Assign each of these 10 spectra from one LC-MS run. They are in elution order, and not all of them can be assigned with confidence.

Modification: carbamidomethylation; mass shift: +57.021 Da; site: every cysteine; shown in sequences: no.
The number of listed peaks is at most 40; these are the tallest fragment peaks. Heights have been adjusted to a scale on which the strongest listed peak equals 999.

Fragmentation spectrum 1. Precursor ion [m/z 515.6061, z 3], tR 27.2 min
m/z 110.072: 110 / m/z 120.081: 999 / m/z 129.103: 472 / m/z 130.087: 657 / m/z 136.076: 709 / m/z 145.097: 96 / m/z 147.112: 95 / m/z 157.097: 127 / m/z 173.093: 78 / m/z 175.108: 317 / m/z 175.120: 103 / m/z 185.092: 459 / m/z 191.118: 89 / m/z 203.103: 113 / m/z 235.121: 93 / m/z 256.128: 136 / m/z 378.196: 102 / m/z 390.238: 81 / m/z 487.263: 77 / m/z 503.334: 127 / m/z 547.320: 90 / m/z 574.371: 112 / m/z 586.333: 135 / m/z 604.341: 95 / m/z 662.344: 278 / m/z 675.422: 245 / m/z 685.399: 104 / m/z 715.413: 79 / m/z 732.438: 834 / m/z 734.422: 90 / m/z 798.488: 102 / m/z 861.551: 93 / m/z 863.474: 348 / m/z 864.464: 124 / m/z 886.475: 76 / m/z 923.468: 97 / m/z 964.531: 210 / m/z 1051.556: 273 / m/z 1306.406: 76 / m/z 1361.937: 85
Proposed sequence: TTAAFSTMGTALSRK as its M+2 isotope, probability 0.99
Modifications: none
Monoisotopic mass: 1541.7872 Da
Share of listed intensity explained: 70%
Peak identities: 120.081 Imm-F; 129.103 y1-H2O; 130.087 y1-NH3; 145.097 int. TA-CO; 147.112 y1; 173.093 int. TA; 175.108 a2; 185.092 b2-H2O; 203.103 b2; 256.128 b3-H2O; 390.238 y3; 503.334 y4; 574.371 y5; 662.344 y13-NH3 2+; 675.422 y6; 715.413 y7-NH3; 732.438 y7; 863.474 y8; 964.531 y9; 1051.556 y10

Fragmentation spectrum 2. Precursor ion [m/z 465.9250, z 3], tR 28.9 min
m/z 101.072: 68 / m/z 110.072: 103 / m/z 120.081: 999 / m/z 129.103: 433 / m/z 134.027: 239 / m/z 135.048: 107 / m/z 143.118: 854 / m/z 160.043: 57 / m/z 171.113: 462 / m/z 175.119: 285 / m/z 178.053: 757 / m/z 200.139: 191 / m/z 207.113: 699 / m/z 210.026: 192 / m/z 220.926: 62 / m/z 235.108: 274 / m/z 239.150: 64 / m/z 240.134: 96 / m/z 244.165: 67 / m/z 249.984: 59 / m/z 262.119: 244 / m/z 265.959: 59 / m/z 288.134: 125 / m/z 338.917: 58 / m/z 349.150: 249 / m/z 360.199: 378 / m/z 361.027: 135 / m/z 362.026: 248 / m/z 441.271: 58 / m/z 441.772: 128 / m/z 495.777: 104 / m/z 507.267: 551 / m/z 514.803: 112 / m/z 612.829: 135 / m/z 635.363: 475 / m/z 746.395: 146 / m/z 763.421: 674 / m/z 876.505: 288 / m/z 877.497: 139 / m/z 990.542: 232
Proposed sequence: VASFNIQKFGQR as its M+1 isotope, probability 0.99
Modifications: none
Monoisotopic mass: 1393.7466 Da
Share of listed intensity explained: 68%
Peak identities: 101.072 Imm-Q; 120.081 Imm-F; 143.118 a2; 171.113 b2; 175.119 y1; 207.113 int. SF-CO; 235.108 int. SF; 240.134 b3-H2O; 262.119 int. FN; 349.150 int. SFN; 360.199 y3; 495.777 y8 2+; 507.267 y4; 612.829 y10 2+; 635.363 y5; 746.395 y6-NH3; 763.421 y6; 876.505 y7; 990.542 y8

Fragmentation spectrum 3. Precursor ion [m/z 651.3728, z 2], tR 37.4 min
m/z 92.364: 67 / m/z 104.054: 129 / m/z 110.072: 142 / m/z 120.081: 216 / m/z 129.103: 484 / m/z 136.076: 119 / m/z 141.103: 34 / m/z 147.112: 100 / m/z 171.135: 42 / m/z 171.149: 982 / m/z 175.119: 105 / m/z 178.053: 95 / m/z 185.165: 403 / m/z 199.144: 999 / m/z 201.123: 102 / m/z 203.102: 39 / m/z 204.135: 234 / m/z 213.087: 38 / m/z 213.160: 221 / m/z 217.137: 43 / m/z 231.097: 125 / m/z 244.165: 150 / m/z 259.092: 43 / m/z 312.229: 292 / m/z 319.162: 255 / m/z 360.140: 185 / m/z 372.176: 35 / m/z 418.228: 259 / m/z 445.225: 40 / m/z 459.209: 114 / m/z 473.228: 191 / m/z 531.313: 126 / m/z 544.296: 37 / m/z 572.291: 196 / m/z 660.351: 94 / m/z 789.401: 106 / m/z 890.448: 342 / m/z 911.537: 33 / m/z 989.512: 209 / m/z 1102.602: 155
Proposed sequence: VVIVTEELVDGK as its M+1 isotope, probability 0.50; alternatively VVIVTEEIVDGK as its M+1 isotope, probability 0.50
The sequence fits with Ile and with Leu.
Peak identities under the best match: 129.103 y1-H2O; 147.112 y1; 171.149 a2; 185.165 int. VI-CO; 199.144 b2; 201.123 int. VT; 203.102 int. TE-CO; 204.135 y2; 213.087 int. TE-H2O; 213.160 int. VI; 231.097 int. TE; 259.092 int. EE; 312.229 b3; 319.162 y3; 360.140 int. TEE; 372.176 int. EEL; 418.228 y4; 459.209 int. VTEE; 473.228 int. TEEL; 531.313 y5; 660.351 y6; 789.401 y7; 890.448 y8; 989.512 y9; 1102.602 y10

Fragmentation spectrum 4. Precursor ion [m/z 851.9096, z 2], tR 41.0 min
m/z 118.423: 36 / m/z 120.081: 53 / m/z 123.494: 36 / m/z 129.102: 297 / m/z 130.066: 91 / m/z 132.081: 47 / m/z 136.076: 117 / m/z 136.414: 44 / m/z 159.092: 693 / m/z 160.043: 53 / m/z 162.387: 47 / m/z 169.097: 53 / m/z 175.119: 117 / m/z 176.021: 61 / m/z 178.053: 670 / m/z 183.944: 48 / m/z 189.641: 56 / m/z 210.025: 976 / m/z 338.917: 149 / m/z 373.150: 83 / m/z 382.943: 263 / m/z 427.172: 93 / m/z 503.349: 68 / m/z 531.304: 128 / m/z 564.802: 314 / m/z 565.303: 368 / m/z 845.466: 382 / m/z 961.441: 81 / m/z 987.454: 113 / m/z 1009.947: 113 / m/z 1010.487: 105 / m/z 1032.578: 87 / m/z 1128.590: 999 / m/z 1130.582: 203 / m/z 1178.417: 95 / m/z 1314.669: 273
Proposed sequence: NSWGEPWGEKGWLR as its M+1 isotope, probability 0.85
Modifications: none
Monoisotopic mass: 1700.8059 Da
Share of listed intensity explained: 47%
Peak identities: 159.092 Imm-W; 175.119 y1; 373.150 int. WGE; 427.172 b4-H2O; 531.304 y4; 564.802 y9 2+; 565.303 y9 2+ M+1; 845.466 y7; 1128.590 y9; 1314.669 y11

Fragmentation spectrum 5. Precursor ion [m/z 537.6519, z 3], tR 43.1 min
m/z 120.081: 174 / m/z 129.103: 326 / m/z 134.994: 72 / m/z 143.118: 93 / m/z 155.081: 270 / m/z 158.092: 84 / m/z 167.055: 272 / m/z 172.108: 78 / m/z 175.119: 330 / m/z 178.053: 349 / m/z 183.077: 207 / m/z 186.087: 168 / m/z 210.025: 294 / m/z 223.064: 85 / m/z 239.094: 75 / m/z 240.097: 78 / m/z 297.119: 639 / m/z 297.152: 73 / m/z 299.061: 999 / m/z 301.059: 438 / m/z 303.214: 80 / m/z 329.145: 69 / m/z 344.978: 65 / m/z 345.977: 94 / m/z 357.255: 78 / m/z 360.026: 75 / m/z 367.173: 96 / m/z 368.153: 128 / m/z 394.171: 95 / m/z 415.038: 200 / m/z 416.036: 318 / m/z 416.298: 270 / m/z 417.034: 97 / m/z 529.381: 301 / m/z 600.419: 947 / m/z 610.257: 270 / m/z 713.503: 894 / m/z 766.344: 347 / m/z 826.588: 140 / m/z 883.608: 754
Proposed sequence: QANAADGVGIIALLKR as its M+1 isotope, probability 0.99
Modifications: none
Monoisotopic mass: 1608.9311 Da
Share of listed intensity explained: 56%
From protein: ADP-sugar pyrophosphatase (NUDT5, B9ENC1)
Peak identities: 158.092 y1-NH3; 172.108 a2; 175.119 y1; 183.077 b2-NH3; 186.087 int. AN; 297.119 b3-NH3; 303.214 y2; 329.145 int. DGVG; 357.255 y6 2+; 367.173 b4-H2O; 368.153 b4-NH3; 416.298 y3; 529.381 y4; 600.419 y5; 610.257 b7-H2O; 713.503 y6; 766.344 b9-H2O; 826.588 y7; 883.608 y8

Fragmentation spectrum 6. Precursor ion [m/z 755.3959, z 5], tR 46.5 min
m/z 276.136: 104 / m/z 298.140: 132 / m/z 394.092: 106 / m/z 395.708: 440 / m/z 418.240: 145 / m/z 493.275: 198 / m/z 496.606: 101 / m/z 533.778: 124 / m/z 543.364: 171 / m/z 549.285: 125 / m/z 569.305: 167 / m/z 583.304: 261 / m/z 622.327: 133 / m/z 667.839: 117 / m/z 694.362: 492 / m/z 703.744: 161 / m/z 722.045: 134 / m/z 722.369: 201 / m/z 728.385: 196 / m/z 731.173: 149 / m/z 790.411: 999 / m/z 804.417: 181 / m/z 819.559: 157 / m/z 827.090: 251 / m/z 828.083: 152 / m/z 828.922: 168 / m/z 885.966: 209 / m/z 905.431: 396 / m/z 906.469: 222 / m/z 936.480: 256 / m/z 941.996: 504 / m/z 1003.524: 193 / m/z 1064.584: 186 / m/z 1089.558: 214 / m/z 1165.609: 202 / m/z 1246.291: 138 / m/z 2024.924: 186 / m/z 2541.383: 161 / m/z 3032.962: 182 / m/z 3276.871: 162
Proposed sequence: TKEEVDRGHIPGSIHIPVDTVESALALDPAEFQAK as its M+3 isotope, probability 0.60
Peak identities: 298.140 int. PAE; 395.708 y7 2+; 493.275 y4; 583.304 b10 2+; 622.327 y5; 694.362 b19 3+; 790.411 y7; 828.922 b15 2+; 905.431 y8; 1089.558 y10; 1165.609 b10

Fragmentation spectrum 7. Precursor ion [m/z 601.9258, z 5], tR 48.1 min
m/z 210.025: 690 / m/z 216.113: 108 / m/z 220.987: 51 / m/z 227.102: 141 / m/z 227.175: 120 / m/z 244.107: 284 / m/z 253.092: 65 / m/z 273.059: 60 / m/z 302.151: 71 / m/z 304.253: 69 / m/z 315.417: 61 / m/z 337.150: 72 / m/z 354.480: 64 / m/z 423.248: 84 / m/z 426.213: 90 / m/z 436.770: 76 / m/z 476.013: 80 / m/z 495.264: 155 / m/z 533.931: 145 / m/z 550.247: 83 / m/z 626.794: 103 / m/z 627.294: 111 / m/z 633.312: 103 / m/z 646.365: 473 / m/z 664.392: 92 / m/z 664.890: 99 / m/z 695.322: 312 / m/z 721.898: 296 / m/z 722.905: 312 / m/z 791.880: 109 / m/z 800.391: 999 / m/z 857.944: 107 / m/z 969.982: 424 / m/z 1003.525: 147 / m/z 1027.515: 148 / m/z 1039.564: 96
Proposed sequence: LLGWIQNKLPEIPIHNFSRDWQSGR as its M+1 isotope, probability 0.90
Modifications: none
Monoisotopic mass: 3003.5831 Da
Share of listed intensity explained: 38%
From protein: Filamin-A isoform X1 (LOC100380643, A0A1S3LGS3)
Peak identities: 227.175 b2; 302.151 y7 3+; 533.931 y13 3+; 626.794 y10 2+; 627.294 y10 2+ M+1; 633.312 y5; 695.322 y11 2+; 791.880 y13-NH3 2+; 800.391 y13 2+; 969.982 y16 2+

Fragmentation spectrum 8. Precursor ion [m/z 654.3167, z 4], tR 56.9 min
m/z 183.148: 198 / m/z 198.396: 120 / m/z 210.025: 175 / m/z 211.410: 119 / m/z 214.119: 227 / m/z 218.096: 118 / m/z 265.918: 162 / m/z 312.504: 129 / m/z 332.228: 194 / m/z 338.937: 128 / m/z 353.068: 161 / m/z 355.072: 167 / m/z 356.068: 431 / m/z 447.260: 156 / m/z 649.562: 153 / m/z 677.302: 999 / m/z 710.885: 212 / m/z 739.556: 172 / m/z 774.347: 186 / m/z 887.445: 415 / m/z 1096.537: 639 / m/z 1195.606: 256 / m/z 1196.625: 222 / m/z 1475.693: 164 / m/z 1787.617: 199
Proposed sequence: GSNRFDPIVN(deam)MWVFEEMIDGKK as its M+1 isotope, probability 0.85
Modifications: deamidation on N10
Monoisotopic mass: 2612.2403 Da
Share of listed intensity explained: 49%
Peak identities: 332.228 y3; 447.260 y4; 649.562 parent-H2O 4+; 677.302 b6; 774.347 b7; 887.445 b8; 1096.537 y9; 1195.606 y10

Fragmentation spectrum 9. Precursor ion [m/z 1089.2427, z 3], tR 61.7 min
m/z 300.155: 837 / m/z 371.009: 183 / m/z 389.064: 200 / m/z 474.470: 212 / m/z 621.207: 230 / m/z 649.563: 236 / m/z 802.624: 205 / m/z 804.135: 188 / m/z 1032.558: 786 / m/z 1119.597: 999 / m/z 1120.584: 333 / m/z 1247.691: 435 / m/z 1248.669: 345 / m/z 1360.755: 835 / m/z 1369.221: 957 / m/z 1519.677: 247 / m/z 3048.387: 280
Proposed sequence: AVEVEPSAAFLNTNDVFVLKSPNTVFLWR as its M+2 isotope, probability 0.25; alternatively AVEVEPSAAFLNTN(deam)DVFVLKSPNTVFLWR as its M+1 isotope, probability 0.20; alternatively AVEVEPSAAFLN(deam)TNDVFVLKSPNTVFLWR as its M+1 isotope, probability 0.15
A deamidated peptide is hard to tell from a heavier isotope of the unmodified one.
Peak identities under the best match: 300.155 b3; 1032.558 y8; 1119.597 y9; 1247.691 y10; 1360.755 y11

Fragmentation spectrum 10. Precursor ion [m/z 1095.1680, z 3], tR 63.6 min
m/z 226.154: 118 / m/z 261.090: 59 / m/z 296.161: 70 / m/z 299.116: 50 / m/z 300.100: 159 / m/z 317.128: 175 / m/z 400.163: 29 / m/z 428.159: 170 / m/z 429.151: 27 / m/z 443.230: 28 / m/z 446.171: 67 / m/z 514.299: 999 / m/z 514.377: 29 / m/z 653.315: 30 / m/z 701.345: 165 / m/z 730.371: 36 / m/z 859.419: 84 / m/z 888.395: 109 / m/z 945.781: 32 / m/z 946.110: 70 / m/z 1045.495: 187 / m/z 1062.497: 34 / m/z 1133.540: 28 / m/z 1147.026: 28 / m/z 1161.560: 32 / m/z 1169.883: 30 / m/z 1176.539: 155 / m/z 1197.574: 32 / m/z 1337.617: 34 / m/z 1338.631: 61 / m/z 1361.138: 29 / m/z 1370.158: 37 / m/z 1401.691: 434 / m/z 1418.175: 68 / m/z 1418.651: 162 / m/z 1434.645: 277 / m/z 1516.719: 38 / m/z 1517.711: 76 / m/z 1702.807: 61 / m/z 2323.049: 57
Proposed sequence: QGMEPPTFTGWFQAWDPKMWETDPLER as its M+3 isotope, probability 0.55; alternatively QGMEPPTFTGWFQ(deam)AWDPKMWETDPLER as its M+2 isotope, probability 0.30
A deamidated peptide is hard to tell from a heavier isotope of the unmodified one.
From protein: Gelsolin (LOC106584171, A0A1S3PAL0)
Peak identities under the best match: 226.154 int. PK; 261.090 int. ME; 296.161 int. PPT; 299.116 b3-H2O; 300.100 b3-NH3; 317.128 b3; 428.159 b4-H2O; 429.151 b4-NH3; 443.230 int. PPTF; 446.171 b4; 514.299 y4; 701.345 y11 2+; 730.371 y6; 859.419 y7; 888.395 b8; 1045.495 y8; 1176.539 y9; 1361.138 y22-NH3 2+; 1401.691 y11; 1418.175 y23 2+; 1516.719 y12; 1517.711 y12 M+1; 1702.807 y13

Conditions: Taxonomy: Salmo salar. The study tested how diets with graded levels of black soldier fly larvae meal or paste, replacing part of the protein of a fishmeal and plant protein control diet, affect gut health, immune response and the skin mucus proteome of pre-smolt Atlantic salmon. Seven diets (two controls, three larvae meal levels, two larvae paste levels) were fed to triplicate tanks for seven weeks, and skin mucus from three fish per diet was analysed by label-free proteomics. Protein digestion was performed with trypsin. Acquisition details: instrument Q Exactive, fragmentation HCD.